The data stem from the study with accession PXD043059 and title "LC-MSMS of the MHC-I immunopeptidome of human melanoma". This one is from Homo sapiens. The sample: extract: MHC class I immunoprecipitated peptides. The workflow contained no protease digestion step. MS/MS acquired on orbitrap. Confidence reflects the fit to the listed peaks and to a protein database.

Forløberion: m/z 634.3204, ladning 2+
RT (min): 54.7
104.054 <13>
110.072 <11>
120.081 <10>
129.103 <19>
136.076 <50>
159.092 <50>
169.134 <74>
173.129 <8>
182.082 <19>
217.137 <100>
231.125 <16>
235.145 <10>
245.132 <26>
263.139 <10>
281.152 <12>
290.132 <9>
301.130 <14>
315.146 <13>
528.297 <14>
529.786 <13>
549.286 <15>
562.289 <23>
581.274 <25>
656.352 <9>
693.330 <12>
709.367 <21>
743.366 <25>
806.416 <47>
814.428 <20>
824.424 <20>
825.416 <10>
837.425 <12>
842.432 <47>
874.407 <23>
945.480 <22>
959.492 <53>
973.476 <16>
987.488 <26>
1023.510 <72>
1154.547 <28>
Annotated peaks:
217.137	a2
1023.510	y7
959.492	a7
136.076	imm Y
159.092	imm W
806.416	b6-H2O
1154.547	y8
245.132	b2
987.488	b7
581.274	y4
709.367	y5
824.424	b6
182.082	y1
528.297	int(KHYV)
301.130	int(HY)
315.146	int(WQ)
104.054	imm M
837.425	y6
281.152	y2
110.072	imm H
263.139	y2-H2O
Candidates, best first:
#1 IMWQKHYVY: 0.99
Calculated monoisotopic mass: 1266.6219 Da | Backbone bonds with an ion: 8 of 8 | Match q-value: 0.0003 | Taxon: Homo sapiens | Observed mass: 1266.626 Da | Residues the ladder does not order: none